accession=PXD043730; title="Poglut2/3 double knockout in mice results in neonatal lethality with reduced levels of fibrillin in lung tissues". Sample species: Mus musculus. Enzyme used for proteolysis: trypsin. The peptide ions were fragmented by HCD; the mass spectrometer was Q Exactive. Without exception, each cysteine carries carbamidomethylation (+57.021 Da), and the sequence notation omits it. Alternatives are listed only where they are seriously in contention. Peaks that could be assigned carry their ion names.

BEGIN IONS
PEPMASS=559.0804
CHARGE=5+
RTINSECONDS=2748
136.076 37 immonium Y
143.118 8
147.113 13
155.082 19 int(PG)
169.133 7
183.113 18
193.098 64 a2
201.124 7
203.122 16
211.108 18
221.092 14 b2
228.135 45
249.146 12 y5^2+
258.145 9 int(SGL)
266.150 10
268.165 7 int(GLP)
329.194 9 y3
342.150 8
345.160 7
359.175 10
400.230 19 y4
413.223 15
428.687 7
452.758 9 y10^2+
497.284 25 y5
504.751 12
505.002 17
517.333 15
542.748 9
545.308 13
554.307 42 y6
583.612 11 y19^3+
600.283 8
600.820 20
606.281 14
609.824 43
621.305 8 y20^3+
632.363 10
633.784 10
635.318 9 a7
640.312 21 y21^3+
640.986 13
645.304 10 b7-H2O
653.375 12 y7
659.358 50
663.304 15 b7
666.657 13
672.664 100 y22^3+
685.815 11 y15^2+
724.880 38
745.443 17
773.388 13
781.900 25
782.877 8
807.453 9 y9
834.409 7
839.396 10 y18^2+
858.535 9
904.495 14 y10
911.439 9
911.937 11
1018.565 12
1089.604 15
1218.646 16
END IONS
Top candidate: GYSGLQGLPGLAGLHGDQGAPGPVGPAGPR plus a calcium ion in place of two protons (+37.947 Da), site not determined
P(correct): 0.90
Other candidates: none close
Species: Mus musculus
Neutral mass: 2790.366 Da